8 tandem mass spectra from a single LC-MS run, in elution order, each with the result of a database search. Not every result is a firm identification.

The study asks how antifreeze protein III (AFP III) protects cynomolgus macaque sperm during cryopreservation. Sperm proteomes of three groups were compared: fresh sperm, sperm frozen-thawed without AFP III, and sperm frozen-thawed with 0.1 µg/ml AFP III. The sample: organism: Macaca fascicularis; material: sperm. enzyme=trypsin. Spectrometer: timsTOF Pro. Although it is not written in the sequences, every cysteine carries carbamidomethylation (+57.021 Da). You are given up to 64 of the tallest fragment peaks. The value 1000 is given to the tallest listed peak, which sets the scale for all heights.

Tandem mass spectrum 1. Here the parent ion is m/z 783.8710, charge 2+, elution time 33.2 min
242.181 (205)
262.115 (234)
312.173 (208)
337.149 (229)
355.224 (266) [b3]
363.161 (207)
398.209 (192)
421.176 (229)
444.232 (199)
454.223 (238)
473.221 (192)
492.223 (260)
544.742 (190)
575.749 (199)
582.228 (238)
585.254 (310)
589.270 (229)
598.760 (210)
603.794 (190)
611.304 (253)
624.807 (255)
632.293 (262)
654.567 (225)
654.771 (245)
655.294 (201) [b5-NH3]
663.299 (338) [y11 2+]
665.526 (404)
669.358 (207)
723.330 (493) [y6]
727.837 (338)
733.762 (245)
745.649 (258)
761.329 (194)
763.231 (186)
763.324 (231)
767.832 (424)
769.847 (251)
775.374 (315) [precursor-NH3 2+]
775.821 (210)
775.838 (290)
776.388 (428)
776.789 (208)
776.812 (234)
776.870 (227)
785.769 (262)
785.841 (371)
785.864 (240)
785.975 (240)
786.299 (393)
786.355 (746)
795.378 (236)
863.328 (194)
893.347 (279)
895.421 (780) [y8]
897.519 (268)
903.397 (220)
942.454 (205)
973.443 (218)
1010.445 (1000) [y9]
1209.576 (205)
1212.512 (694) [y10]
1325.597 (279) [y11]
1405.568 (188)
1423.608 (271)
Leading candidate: LQIW[Oxidation]DTAGQESFR [tentative, 40%]
Observed mass: 1565.727 Da

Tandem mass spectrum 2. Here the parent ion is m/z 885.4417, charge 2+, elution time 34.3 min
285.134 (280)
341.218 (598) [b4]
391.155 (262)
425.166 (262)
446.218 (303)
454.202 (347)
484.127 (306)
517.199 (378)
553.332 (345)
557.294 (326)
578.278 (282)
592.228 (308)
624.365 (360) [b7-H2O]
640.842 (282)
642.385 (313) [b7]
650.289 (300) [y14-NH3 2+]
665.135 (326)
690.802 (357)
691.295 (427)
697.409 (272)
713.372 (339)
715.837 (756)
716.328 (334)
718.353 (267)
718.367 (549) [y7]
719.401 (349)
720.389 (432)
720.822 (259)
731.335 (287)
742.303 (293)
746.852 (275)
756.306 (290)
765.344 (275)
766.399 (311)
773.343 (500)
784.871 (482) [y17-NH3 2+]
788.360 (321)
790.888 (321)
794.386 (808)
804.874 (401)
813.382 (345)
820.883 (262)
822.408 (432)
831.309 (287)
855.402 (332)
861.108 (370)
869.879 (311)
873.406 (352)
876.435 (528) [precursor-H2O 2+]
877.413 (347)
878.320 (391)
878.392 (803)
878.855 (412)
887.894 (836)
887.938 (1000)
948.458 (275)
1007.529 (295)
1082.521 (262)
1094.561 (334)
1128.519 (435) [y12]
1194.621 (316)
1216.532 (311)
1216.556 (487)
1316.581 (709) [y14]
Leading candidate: AIGVLTSGGD[Dehydrated]AQGMNAAVR [doubtful, 35%]
Observed mass: 1768.869 Da

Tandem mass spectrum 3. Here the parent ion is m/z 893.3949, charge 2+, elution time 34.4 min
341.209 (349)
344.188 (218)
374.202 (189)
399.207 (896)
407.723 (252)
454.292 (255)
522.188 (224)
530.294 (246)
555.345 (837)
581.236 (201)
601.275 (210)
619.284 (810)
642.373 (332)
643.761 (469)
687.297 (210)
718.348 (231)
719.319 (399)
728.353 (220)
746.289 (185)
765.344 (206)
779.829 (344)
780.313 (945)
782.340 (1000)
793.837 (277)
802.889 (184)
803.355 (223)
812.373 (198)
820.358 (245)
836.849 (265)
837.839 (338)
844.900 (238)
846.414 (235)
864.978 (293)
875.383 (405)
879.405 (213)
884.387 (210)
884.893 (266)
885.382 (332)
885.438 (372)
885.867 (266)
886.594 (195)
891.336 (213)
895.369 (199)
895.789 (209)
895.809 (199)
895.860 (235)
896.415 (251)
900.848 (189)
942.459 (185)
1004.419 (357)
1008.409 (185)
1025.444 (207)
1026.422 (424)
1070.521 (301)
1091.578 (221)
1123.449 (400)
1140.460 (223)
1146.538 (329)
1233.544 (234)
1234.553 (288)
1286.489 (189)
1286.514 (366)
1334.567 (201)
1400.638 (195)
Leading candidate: no confident match
Observed mass: 1784.775 Da

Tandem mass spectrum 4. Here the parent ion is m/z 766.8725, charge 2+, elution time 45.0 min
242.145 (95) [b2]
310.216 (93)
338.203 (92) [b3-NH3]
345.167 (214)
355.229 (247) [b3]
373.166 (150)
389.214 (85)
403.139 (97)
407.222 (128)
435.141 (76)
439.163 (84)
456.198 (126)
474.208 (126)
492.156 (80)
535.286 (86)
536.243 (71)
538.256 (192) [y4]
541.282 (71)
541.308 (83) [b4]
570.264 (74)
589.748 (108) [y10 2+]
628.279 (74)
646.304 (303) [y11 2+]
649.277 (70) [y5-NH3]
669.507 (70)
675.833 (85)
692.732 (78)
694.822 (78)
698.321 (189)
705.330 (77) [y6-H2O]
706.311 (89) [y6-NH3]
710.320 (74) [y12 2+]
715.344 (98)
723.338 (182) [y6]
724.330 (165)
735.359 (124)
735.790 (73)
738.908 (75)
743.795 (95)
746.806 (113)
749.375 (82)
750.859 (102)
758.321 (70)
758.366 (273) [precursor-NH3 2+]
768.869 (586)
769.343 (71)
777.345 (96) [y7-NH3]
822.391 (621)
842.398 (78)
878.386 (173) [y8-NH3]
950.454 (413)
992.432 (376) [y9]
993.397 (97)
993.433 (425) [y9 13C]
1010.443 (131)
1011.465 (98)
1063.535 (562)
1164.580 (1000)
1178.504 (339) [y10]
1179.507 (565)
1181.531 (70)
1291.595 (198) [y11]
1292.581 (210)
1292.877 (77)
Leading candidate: LQIWD[Dehydrated]TAGQESFR [doubtful, 20%] or LQIWDT[Dehydrated]AGQESFR [doubtful, 15%]
Observed mass: 1531.730 Da

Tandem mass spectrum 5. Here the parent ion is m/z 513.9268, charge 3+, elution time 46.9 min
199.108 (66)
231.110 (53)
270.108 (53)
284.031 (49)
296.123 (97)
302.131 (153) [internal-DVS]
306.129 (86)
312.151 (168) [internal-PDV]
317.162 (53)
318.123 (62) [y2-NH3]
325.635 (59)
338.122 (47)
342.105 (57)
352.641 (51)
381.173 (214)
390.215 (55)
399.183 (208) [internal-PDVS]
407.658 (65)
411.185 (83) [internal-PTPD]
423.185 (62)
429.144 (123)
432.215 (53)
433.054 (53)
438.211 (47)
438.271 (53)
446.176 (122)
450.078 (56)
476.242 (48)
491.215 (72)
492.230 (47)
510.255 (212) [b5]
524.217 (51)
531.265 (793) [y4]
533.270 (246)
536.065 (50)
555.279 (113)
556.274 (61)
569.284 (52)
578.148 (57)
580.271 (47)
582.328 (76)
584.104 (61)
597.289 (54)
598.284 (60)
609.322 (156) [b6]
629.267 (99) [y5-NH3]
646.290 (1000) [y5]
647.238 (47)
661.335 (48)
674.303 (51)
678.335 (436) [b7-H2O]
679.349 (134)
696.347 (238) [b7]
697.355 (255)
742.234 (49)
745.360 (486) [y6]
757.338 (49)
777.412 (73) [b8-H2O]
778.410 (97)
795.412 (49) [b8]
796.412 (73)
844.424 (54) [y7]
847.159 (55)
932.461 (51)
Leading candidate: VPTPDVSVVDLT[Dehydrated]CR [tentative, 40%]
Observed mass: 1538.759 Da

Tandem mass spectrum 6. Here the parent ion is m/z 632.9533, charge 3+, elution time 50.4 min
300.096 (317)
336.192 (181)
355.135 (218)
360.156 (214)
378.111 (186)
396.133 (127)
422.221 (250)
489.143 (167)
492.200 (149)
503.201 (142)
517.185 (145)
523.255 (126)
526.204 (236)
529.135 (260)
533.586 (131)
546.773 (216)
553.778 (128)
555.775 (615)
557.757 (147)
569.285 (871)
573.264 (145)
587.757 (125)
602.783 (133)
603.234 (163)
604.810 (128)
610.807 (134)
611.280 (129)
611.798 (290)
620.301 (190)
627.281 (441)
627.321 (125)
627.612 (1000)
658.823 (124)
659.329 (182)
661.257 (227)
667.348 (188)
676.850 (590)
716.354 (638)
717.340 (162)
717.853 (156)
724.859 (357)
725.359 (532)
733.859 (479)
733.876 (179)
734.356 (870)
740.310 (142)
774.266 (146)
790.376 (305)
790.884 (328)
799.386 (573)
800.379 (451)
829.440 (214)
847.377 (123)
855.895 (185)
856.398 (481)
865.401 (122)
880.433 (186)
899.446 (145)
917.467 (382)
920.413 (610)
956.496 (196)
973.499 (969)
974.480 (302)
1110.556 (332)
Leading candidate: unidentified
Observed mass: 1895.838 Da

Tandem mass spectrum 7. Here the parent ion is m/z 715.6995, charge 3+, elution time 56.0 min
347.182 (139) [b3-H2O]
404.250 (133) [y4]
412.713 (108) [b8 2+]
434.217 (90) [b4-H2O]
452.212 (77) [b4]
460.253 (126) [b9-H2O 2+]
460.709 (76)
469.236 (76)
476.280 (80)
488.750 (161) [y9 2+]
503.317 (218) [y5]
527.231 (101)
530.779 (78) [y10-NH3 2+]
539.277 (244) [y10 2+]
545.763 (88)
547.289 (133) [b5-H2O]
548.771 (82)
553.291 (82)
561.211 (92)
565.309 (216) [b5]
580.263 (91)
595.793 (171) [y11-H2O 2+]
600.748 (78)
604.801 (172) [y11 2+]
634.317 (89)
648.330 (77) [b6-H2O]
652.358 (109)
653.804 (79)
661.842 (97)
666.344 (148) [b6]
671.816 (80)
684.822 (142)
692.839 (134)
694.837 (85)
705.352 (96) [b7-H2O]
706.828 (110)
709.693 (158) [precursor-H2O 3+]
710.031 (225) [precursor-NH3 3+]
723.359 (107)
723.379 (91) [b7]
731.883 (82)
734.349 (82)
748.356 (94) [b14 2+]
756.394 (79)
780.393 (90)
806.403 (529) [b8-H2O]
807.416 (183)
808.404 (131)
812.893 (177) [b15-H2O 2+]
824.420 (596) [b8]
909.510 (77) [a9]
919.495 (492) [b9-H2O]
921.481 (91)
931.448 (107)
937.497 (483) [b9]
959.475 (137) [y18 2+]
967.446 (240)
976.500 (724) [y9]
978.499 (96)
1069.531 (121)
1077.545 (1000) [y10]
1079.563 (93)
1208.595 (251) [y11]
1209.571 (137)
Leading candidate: NLHSITGTLMTDT[Dehydrated]QFVSAVK [tentative, 50%] or NLHSITGTLMTD[Dehydrated]TQFVSAVK [doubtful, 35%]
Observed mass: 2144.077 Da

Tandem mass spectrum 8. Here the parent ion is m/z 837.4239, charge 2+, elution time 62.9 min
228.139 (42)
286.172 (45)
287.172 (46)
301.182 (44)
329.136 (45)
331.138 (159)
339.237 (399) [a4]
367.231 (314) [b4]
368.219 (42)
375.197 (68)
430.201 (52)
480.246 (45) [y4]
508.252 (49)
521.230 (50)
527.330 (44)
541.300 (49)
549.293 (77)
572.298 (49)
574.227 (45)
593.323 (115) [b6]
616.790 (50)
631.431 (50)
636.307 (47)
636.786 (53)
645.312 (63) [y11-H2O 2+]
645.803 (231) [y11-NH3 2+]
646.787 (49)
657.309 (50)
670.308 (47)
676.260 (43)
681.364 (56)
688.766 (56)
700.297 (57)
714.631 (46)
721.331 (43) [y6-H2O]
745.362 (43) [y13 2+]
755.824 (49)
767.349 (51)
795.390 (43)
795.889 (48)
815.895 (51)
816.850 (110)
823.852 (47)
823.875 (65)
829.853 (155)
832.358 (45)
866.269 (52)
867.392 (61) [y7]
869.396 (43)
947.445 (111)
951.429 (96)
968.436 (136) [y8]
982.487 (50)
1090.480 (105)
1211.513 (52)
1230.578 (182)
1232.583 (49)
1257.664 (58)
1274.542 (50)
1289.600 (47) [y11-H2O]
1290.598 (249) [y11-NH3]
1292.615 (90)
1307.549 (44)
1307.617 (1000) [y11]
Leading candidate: ALT[Dehydrated]VPELTQQMFDAK [doubtful, 30%]
Observed mass: 1672.833 Da